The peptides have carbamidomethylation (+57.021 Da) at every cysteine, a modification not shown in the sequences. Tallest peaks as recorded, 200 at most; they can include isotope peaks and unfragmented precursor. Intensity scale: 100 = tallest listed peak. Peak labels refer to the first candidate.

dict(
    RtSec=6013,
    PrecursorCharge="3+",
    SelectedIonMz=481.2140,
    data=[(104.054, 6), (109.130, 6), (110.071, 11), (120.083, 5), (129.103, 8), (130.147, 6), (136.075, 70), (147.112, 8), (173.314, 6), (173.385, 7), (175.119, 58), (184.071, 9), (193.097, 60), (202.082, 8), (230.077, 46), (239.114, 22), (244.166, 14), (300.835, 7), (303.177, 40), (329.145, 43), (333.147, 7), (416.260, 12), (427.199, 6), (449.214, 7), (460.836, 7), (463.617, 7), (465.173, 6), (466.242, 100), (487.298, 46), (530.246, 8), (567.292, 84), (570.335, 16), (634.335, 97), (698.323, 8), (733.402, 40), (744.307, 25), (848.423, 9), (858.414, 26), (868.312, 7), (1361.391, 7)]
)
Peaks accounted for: y1 at 175.119 | y2 at 303.177 | y3 at 466.242 | y4 at 567.292 | y5 at 698.323 | b7 at 744.307 | y3-17 at 449.214 | a2 at 193.097 | internal TH at 239.114 | immonium M at 104.054 | immonium H at 110.071 | immonium Y at 136.075
First choice: GYTHNGNMTYQR (confidence 0.90)
Modifications: none
Chemical formula: C60H88N20O20S
Theoretical neutral mass: 1440.6204 Da
Share of listed intensity explained: 51%
Backbone bonds with an ion: 5 of 11
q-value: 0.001
Precursor neutral mass: 1440.620 Da
Likely co-fragmented peptide: NDVM(+15.99)ALQR [z=2] - b2 at 230.077 | b3 at 329.145 | y3 at 416.260 | y4 at 487.298 | y5 at 634.335 | y6 at 733.402

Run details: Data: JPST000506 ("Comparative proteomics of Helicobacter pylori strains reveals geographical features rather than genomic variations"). Experimental condition: organism: Helicobacter pylori. The protein sample was treated with trypsin for digestion.